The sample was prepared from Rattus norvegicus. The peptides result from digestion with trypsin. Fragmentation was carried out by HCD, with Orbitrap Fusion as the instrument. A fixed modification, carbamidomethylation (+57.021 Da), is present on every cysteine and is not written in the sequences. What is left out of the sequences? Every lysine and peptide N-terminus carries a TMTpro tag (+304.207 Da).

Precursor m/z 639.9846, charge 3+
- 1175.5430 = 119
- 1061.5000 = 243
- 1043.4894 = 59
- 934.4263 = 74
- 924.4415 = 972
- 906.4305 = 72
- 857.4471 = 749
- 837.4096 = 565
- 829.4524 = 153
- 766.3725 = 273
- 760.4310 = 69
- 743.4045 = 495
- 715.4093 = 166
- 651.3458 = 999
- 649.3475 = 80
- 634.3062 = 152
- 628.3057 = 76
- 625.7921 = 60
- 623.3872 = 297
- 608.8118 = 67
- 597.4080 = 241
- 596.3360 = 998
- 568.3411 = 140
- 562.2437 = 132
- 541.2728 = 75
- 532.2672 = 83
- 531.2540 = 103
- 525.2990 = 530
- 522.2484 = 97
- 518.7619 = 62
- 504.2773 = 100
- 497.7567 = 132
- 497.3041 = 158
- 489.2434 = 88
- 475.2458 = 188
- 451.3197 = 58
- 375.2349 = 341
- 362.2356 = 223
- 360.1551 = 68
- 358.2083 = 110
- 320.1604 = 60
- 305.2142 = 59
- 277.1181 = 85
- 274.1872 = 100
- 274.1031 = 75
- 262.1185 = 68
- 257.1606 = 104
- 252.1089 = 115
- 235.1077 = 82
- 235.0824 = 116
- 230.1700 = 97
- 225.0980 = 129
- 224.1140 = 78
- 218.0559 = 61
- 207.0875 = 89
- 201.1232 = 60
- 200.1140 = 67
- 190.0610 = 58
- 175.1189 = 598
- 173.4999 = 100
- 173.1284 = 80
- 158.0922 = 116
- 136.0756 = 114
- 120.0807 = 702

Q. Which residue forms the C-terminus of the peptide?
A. That is arginine (R).

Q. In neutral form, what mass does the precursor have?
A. Taking the proton mass 1.00728 off the m/z and then multiplying by 3 gives 1916.932 Da.

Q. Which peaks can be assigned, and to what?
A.
y1 +R 175.1189
y2 +V 274.1872
y3 +T 375.2349
y4 +E 504.2773
y5 +F 651.3458
y6 +D 766.3725
y7 +A 837.4096
y8 +S 924.4415
y9 +H 1061.5000
y9++ 531.2540
y10 +N 1175.5430
b1 +G 362.2356
b2 +Y 525.2990
b3 +A 596.3360
b4 +F 743.4045
b5 +N 857.4471
b6++ +H 497.7567
b7++ +S 541.2728
b9++ +AD 634.3062
y1-NH3 158.0922
y2-NH3 257.1606
y3-NH3 358.2083
y8-H2O 906.4305
y9-H2O 1043.4894
y9-H2O++ 522.2484
b6-NH3++ 489.2434
b7-H2O++ 532.2672
b9-NH3++ 625.7921
a2 497.3041
a3 568.3411
a4 715.4093
a5 829.4524
internal TV-CO 173.1284
internal TV 201.1232
internal HS-H2O 207.0875
internal NH-CO 224.1140
internal HS 225.0980
internal YA 235.1077
internal NH 252.1089
internal FN 262.1185
internal SAD 274.1031
internal FE 277.1181
F immonium 120.0807
Y immonium 136.0756
tag ion 305.2142

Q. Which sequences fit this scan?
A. GYAFNHSADFETVR
Estimated probability: 0.99
Alternative assignments: none close

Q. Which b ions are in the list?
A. b1, b2, b3, b4, b5, b6, b7 and b9.